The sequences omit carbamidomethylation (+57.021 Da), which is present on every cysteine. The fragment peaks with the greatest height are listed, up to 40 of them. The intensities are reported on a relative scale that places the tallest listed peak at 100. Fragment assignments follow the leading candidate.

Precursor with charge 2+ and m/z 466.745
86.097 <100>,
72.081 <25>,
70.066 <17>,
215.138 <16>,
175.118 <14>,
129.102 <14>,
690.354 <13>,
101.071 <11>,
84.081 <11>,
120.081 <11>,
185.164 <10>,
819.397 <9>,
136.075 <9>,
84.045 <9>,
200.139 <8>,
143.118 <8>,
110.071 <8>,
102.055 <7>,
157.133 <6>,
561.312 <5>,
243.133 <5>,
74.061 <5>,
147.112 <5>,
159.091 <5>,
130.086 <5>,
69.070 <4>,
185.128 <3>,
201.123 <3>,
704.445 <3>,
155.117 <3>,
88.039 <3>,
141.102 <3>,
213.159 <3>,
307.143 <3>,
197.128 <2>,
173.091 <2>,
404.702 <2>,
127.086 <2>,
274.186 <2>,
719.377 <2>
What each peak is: Imm-V (72.081) | Imm-T (74.061) | Imm-E-H2O (84.045) | Imm-L/I (86.097) | Imm-E (102.055) | Imm-W (159.091) | y1 (175.118) | a2 (215.138) | b2 (243.133) | y2 (274.186) | y4 (561.312) | y5 (690.354) | y6 (819.397)
Sequence: IEETWVR, probability 98%
PTMs: none; Molecular formula: C42H65N11O13; Calculated mass: 931.4763 Da; Explained intensity: 58%; Bonds covered: 5 of 6; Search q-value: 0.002; Organism: Phaeodactylum tricornutum

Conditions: The sample was taken from Phaeodactylum tricornutum. The sample: material: cells. For digestion, trypsin was used. Which instrument? Q Exactive Plus.